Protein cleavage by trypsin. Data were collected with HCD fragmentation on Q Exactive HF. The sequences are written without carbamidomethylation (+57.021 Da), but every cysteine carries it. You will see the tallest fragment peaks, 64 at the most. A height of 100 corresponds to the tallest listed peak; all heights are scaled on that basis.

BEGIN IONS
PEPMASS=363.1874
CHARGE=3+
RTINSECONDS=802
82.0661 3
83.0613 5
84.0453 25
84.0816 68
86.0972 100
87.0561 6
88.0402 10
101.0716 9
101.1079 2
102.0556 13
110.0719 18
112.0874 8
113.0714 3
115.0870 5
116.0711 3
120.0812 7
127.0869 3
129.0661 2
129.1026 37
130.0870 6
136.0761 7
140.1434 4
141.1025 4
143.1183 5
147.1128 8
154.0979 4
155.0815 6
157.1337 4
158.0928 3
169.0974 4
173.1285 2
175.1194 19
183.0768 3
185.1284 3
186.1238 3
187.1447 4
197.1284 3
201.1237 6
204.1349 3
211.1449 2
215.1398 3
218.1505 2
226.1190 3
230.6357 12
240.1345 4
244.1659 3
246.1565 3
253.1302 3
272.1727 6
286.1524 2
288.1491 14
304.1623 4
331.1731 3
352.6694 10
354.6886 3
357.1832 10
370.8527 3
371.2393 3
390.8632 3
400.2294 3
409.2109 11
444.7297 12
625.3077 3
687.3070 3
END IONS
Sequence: QAALEDRER [99%]
Backbone bonds with an ion: 7 of 8
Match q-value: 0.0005
Residues the ladder does not order: Q1-A2
Assigned peaks:
175.1194: y1
304.1623: y2
230.6357: y3^2
288.1491: y4^2
352.6694: y5^2
409.2109: y6^2
444.7297: y7^2
158.0928: y1-NH3
286.1524: y2-H2O
687.3070: y5-NH3
183.0768: b2-NH3
253.1302: b3-H2O
101.0716: a1
357.1832: p-H2O^3
84.0453: E-H2O immonium
86.0972: L/I immonium
88.0402: D immonium
102.0556: E immonium
112.0874: R-NH3 immonium